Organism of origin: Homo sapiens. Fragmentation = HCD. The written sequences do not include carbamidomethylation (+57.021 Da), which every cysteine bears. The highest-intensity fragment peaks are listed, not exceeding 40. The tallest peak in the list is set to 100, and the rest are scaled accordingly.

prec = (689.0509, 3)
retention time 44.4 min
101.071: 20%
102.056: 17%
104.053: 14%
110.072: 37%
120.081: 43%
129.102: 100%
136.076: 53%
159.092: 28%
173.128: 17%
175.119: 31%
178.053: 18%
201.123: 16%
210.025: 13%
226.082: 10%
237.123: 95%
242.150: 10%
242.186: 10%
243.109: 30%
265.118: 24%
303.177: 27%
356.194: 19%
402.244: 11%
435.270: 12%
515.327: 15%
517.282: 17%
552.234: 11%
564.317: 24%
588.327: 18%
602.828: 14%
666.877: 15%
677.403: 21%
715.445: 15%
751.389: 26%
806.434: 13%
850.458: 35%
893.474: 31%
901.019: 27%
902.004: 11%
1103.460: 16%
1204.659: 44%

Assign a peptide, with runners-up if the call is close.
TYNQLLKPTLSEIELFR
Probability: 0.99

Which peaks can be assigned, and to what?
175.12: y1+ +R, 435.27: y3+ +LF, 564.32: y4+ +E, 677.40: y5+ +I, 806.43: y6+ +E, 893.47: y7+ +S, 1204.66: y10+ +PTL, 602.83: y10++, 666.88: y11++ +K, 901.02: y15++, 265.12: b2+ +TY, 237.12: a2+, 173.13: LS-CO internal, 201.12: LS internal, 242.15: QL internal, 242.19: LK internal, 243.11: NQ internal, 356.19: NQL internal, 101.07: immonium Q, 102.06: immonium E, 120.08: immonium F, 136.08: immonium Y

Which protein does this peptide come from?
U5 small nuclear ribonucleoprotein 200 kDa helicase (SNRNP200, O75643), residues 1000 to 1016.

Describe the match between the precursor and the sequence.
Compared with the calculated m/z (689.0491), the error amounts to +2.6 ppm.